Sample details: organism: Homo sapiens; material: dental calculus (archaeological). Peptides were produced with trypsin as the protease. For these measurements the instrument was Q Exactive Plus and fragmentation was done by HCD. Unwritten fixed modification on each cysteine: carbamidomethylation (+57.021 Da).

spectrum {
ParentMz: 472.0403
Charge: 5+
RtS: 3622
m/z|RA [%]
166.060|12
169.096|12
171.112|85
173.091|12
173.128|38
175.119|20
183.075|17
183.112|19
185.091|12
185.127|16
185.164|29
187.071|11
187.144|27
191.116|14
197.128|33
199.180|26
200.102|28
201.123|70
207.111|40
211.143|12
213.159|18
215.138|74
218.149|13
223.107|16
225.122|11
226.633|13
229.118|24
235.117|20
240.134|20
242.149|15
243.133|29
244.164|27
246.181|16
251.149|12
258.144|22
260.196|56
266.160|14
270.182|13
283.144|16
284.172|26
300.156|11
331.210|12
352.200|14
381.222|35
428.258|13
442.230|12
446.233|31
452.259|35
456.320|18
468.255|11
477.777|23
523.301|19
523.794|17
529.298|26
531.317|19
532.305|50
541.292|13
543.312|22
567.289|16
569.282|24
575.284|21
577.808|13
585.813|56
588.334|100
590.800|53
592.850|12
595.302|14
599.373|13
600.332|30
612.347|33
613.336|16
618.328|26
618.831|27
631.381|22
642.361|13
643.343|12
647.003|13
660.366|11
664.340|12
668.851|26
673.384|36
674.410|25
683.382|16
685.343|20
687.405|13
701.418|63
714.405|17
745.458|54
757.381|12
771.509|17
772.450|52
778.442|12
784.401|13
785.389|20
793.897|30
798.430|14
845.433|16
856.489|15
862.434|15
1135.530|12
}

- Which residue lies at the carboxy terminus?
  It is lysine (K).

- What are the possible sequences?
  GIM[Oxidation]TTIHSYTGDQRVLDAPHK, 99%

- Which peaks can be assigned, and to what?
  y2 (284.172) | y3 (381.222) | y3(2+) (191.116) | y4 (452.259) | y4(2+) (226.633) | y5 (567.289) | y9(2+) (532.305) | y11(2+) (618.328) | y12(2+) (668.851) | y12(3+) (446.233) | y14(2+) (793.897) | y15(2+) (862.434) | y15(3+) (575.284) | b2 (171.112) | y2-H2O (266.160) | y9-H2O(2+) (523.301) | y9-NH3(2+) (523.794) | y14-NH3(2+) (785.389) | y11(2+) M+1 (618.831)